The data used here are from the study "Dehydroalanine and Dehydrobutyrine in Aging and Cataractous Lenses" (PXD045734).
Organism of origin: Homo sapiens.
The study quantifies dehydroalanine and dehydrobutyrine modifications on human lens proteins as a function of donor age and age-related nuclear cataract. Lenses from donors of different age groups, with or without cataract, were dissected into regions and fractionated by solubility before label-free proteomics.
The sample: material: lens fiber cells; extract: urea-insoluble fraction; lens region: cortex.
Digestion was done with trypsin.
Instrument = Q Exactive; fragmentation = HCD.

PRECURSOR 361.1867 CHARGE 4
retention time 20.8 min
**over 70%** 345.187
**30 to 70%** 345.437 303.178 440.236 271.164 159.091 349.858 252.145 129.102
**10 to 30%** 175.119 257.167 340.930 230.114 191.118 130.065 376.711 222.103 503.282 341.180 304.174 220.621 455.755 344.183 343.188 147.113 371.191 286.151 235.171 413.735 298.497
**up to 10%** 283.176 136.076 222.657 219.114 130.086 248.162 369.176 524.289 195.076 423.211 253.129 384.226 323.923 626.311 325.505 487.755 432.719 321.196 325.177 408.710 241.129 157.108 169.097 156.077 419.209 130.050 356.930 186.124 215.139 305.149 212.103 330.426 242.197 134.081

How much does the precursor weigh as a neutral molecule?
The calculation (m/z − 1.00728) × 4 returns 1440.718 Da.

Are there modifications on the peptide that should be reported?
Yes, as follows: oxidation on M5.

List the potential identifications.
RIRDM[Oxidation]QWHQR
Probability: 99%

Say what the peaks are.
175.12 (y1), 303.18 (y2), 440.24 (y3), 220.62 (y3^2), 626.31 (y4), 271.16 (b4^2), 408.71 (b6^2), 423.21 (b9^3), 157.11 (y1-H2O), 286.15 (y2-NH3), 305.15 (y4-NH3^2), 369.18 (y5-NH3^2), 524.29 (b4-NH3), 242.20 (a2), 345.19 (precursor-CH4SO^4), 356.93 (precursor-NH3^4), 159.09 (immonium W), 345.44 (precursor-CH4SO^4 isotope)

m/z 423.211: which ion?
Assignment for m/z 423.211: b9^3, i.e. the first 9 residues (RIRDMQWHQ), charge 3+.

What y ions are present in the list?
y1, y2, y3 and y4.

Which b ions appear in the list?
b4, b6 and b9.

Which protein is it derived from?
Beta-crystallin B2 (CRYBB2, P43320), residues 189 to 198.